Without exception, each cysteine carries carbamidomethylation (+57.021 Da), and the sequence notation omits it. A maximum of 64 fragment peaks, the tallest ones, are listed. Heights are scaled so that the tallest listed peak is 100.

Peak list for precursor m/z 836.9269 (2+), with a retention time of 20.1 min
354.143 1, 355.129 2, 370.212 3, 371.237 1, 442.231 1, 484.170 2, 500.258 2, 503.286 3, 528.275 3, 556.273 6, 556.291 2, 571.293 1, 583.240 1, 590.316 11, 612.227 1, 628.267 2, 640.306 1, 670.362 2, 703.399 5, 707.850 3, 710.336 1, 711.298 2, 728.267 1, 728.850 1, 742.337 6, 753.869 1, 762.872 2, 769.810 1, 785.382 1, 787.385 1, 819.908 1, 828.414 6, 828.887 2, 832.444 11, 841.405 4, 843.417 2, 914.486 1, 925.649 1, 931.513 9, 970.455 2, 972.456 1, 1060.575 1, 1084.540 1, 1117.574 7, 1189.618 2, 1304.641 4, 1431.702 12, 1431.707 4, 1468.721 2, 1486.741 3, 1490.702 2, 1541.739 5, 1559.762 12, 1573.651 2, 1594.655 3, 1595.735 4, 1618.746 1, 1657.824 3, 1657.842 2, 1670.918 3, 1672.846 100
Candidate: IQQDAGEVEISNLEK (very strong, 99%)
Modifications: none
Monoisotopic mass: 1671.8315 Da
Precursor mass error: +4.6 ppm
Share of listed intensity explained: 72%
Bonds covered: 9 of 14
Precursor neutral mass: 1671.839 Da
Order not fixed by the main ion series: D4-A5, G6-E7, N12-K15
Marked peaks:
y4	503.29
y5	590.32
y6	703.40
y7	832.44
y8	931.51
y10	1117.57
y13	1431.70
y14	1559.76
b3	370.21
b5	556.27
b7	742.34
b8	841.41
b9	970.46
y8-NH3	914.49
y13-NH3++	707.85
y14-H2O	1541.74
precursor-NH3++	828.41
precursor	1672.85

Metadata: The digestion used trypsin. For these measurements the instrument was timsTOF Pro.